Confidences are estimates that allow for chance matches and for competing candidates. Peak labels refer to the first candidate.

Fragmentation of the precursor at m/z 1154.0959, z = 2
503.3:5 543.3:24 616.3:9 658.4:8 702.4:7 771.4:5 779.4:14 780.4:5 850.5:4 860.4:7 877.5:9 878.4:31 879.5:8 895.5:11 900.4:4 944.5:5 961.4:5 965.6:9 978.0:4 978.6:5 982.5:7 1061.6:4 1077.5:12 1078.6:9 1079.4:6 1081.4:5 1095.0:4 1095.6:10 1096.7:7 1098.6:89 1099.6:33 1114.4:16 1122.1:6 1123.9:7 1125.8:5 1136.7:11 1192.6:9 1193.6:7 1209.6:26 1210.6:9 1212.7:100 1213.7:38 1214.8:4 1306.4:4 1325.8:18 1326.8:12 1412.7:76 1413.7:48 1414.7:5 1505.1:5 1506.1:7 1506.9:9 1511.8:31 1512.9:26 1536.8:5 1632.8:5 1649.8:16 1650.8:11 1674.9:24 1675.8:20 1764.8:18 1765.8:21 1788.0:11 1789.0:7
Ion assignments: 543.3 is y5+, 658.4 is y6+ +D, 771.4 is y7+ +I, 900.4 is y8+ +E, 1098.6 is y10+ +PT, 1212.7 is y11+ +N, 1325.8 is y12+ +L, 1412.7 is y13+ +S, 1511.8 is y14+ +V, 1674.9 is y15+ +Y, 1788.0 is y16+ +L, 1125.8 is y21++, 895.5 is b9+, 982.5 is b10+ +S, 1095.6 is b11+ +L, 1209.6 is b12+ +N, 1536.8 is b15+ +PTE, 1649.8 is b16+ +I, 1764.8 is b17+ +D, 503.3 is b6-NH3+, 616.3 is b7-NH3+, 779.4 is b8-NH3+, 877.5 is b9-H2O+, 878.4 is b9-NH3+, 965.6 is b10-NH3+, 1077.5 is b11-H2O+, 1192.6 is b12-NH3+, 1632.8 is b16-NH3+, 780.4 is b8-NH3+ 13C, 879.5 is b9-NH3+ 13C, 1096.7 is b11+ 13C, 1099.6 is y10+ 13C, 1193.6 is b12-NH3+ 13C, 1210.6 is b12+ 13C, 1213.7 is y11+ 13C, 1326.8 is y12+ 13C, 1413.7 is y13+ 13C, 1512.9 is y14+ 13C, 1650.8 is b16+ 13C, 1675.8 is y15+ 13C, 1765.8 is b17+ 13C, 1789.0 is y16+ 13C
Assignment: GGNAGYLYVSLNPTEIDPSLVK
How sure: 99%
Calculated monoisotopic mass: 2306.1794 Da
Error: -0.9 ppm
Bonds covered: 12 of 21
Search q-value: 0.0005
Neutral mass: 2306.177 Da
Order taken from the database: G2-Y6, P13-T14, P18-K22

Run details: Cleavage enzyme: trypsin. Spectra were acquired by CID fragmentation; the instrument was LTQ Orbitrap Velos. MS2 resolution: low (0.5 m/z tolerance).